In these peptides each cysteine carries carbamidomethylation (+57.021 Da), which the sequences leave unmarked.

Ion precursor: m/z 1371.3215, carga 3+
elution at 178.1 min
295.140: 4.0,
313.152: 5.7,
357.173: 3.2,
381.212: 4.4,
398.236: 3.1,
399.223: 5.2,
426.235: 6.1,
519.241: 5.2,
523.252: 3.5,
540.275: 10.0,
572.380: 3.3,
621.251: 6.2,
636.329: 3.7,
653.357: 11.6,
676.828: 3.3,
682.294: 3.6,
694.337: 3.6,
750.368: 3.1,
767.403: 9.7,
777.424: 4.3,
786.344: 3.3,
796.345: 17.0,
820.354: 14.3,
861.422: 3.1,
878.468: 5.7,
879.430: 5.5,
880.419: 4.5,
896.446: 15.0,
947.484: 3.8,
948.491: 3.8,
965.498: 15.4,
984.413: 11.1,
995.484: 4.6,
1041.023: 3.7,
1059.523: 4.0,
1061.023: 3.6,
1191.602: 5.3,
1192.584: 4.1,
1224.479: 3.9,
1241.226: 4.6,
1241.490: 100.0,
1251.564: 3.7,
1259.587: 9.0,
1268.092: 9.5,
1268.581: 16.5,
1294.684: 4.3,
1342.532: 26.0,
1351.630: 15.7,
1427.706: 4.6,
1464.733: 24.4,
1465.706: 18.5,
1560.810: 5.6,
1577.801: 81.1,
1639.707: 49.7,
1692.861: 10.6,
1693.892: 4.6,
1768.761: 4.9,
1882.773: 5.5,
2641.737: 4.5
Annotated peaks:
y4	519.24
y5	682.29
y6	796.35
y8	984.41
y10	1241.49
y10++	621.25
y11	1342.53
y14	1639.71
y14++	820.35
y15	1768.76
y16	1882.77
y22++	1268.09
b7	777.42
b8	878.47
b9	965.50
b11	1191.60
b12	1351.63
b13	1464.73
b14	1577.80
y10-NH3	1224.48
y22-NH3++	1259.59
b9-H2O	947.48
b9-NH3	948.49
b26-NH3++	1427.71
PSQ-H2O internal	295.14
PSQ internal	313.15
PSLT internal	399.22
LPSQ internal	426.24
PSQLN internal	540.28
PSQLNL internal	653.36
Best candidate: LLENIGHTSPECLLPSQLNLNEPSLTPCGMNYDQEK
Chance of being right: 0.90
Could also be: nothing close
Elemental formula: C175H279N47O61S3 | Precursor mass error: +2.2 ppm | Matched intensity: 74% | Bonds covered: 16 of 35 | Protein's organism: Homo sapiens | Observed mass: 4110.943 Da | Residues the ladder does not order: L1-H7, P10-E11, P15-L20, P23-L25, P27-C28, G29-M30, D33-K36

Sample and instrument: Sample source (organism): Homo sapiens. For digestion, trypsin was used. Fragmentation was done with HCD.